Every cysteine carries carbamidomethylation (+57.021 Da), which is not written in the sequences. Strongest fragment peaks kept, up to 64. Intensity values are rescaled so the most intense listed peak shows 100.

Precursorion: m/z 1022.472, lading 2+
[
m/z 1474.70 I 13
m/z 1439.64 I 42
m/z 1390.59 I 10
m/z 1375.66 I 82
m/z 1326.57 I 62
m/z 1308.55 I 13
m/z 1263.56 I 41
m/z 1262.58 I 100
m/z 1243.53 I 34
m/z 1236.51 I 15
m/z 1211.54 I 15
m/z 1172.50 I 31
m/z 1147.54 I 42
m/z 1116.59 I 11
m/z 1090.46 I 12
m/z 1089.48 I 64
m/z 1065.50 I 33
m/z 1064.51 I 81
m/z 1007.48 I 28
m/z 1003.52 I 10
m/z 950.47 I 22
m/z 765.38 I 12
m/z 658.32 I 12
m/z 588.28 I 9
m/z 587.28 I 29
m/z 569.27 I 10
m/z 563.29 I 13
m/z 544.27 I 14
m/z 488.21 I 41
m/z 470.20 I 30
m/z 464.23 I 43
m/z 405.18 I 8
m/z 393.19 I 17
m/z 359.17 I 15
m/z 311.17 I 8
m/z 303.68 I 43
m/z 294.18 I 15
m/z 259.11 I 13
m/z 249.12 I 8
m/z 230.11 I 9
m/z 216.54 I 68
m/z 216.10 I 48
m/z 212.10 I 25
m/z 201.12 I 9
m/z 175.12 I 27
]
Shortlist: {"EFGATVIDM(ox)GGGQTTVASMR": "very likely"}
PTMs: oxidation on M9
Monoisotopic mass: 2042.9401 Da
Backbone bonds with an ion: 12 of 19
From protein: Cell division protein FtsA (ftsA, A0AAX1JZP4)
Precursor neutral mass: 2042.929 Da
Fragment annotation:
175.12 y1
212.10 int. GAT-H2O
230.11 int. GAT
249.12 a2
259.11 b2-H2O
393.19 y3
405.18 b4
464.23 y4
488.21 b5-H2O
563.29 y5
587.28 b6-H2O
765.38 y7
950.47 y9
1007.48 y10
1064.51 y11
1147.54 y12-CH4SO
1211.54 y12
1262.58 y13-CH4SO
1308.55 y13-H2O
1326.57 y13
1375.66 y14-CH4SO
1439.64 y14
Further peaks fit a co-eluting peptide: TNMDEFAM(ox)GGSTENSYFK/2 at m/z 1022.91, with b2 216.10, y2 294.18, y4 544.27, y5 658.32, y10 1089.48, y11 1236.51

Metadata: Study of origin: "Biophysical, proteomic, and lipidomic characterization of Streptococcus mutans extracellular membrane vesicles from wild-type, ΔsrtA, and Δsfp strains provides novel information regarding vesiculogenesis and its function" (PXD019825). The sample comes from Streptococcus mutans serotype C. Peptides were produced with trypsin as the protease. MS used: Q Exactive HF.